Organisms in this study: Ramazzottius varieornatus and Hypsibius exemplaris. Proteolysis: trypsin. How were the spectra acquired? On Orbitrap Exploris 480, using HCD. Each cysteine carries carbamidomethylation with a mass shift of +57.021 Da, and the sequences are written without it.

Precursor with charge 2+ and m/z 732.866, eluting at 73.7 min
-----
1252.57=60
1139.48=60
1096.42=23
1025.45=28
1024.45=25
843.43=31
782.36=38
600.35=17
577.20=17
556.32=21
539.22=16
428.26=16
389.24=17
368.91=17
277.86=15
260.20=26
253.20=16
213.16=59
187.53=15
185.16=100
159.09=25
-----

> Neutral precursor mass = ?
The value is 1463.717 Da, the product of (m/z − 1.00728) and 2.

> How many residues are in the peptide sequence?
Residue count: 12.

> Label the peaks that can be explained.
{"260.20": "y2 +LK", "389.24": "y3 +E", "782.36": "y6 +DDY", "1024.45": "y8 +NQ", "1139.48": "y9 +D", "1252.57": "y10 +L", "213.16": "b2 +VL", "185.16": "a2", "1025.45": "y8 13C"}

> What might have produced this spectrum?
VLLDNQDDYELK - 0.99

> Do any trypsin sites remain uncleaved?
None.